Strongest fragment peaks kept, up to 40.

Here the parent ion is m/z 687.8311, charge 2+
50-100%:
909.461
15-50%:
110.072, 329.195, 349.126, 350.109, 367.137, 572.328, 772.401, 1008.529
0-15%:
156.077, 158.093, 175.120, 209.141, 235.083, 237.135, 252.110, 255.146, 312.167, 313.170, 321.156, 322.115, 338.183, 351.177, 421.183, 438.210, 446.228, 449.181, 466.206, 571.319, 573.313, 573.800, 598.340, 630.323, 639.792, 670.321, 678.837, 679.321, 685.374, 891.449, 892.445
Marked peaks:
mz,ion
175.12,y1 +R
338.18,y2 +Y
598.34,y4 +FI
685.37,y5 +S
772.40,y6 +S
909.46,y7 +H
1008.53,y8 +V
630.32,y10 2+ +NH
367.14,b3 +DNH
466.21,b4 +V
158.09,y1-NH3
321.16,y2-NH3
891.45,y7-H2O
446.23,y7-H2O 2+
349.13,b3-H2O
350.11,b3-NH3
449.18,b4-NH3
438.21,a4
679.32,p-NH3 2+
209.14,int. HV-CO
237.14,int. HV
252.11,int. NH
351.18,int. NHV
110.07,imm. H
Hits:
1. DNHVHSSFIYR	99%
Mods: none | Formula: C61H87N19O18 | Calculated mass: 1373.6476 Da | Cleavages seen: 8 of 10 | Taxon: Homo sapiens | Residues the ladder does not order: N2-H3, F8-I9

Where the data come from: The biological source of the sample is Homo sapiens. Fragmentation used: HCD.